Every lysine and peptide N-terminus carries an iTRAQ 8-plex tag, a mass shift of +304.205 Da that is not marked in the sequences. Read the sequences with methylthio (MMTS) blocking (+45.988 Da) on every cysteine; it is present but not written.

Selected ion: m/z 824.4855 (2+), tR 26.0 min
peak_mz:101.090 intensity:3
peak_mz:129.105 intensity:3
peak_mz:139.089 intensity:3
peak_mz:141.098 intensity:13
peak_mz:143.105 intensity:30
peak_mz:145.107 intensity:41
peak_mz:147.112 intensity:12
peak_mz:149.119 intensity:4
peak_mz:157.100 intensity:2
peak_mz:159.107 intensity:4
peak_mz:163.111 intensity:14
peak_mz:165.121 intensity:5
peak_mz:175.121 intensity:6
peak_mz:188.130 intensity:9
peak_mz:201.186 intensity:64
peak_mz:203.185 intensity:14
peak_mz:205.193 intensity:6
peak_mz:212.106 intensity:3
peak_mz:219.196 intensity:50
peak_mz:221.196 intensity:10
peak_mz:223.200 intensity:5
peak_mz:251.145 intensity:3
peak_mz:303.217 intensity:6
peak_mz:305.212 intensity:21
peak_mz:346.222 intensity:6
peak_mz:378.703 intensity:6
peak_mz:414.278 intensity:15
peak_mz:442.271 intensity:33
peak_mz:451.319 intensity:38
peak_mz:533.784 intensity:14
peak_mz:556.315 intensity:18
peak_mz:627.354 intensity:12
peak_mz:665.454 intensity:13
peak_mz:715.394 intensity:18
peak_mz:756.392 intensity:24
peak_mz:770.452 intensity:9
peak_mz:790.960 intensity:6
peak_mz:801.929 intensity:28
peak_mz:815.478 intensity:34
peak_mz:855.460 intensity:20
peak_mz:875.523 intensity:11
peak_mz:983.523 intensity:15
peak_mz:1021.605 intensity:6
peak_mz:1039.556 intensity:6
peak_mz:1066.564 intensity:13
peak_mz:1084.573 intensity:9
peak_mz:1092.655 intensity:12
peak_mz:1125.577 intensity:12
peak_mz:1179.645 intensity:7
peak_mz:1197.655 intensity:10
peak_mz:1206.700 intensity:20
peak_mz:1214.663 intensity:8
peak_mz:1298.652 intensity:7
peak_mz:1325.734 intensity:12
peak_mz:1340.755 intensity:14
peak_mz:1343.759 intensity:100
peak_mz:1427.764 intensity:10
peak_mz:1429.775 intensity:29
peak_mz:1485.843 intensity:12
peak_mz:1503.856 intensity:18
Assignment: HNAEVQTLK 99%
Modified residues: only the fixed ones; Chemical formula: C58[13C]14H122N20[15N]2O21; Theoretical neutral mass: 1646.9565 Da; Mass error: -0.0 ppm; Intensity explained: 36%; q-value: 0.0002; Neutral mass: 1646.956 Da
Marked peaks:
cleaved tag: 305.212
b(4)++: 378.703
a(1): 414.278
b(1): 442.271
y(1): 451.319
b(7)-H2O++: 533.784
b(2): 556.315
b(3): 627.354
y(3): 665.454
b(4): 756.392
parent-H2O++: 815.478
b(5): 855.460
b(6): 983.523
y(6): 1021.605
b(7)-H2O: 1066.564
b(7): 1084.573
y(7): 1092.655
b(8)-H2O: 1179.645
b(8): 1197.655
y(8): 1206.700

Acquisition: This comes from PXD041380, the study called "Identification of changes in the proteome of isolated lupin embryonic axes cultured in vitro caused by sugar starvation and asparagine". The study covers Lupinus albus and Lupinus mutabilis. Sample details: material: embryonic axes; time: 96 h in vitro culture; medium: Heller medium. The enzyme used for digestion was trypsin. The data come from Q Exactive.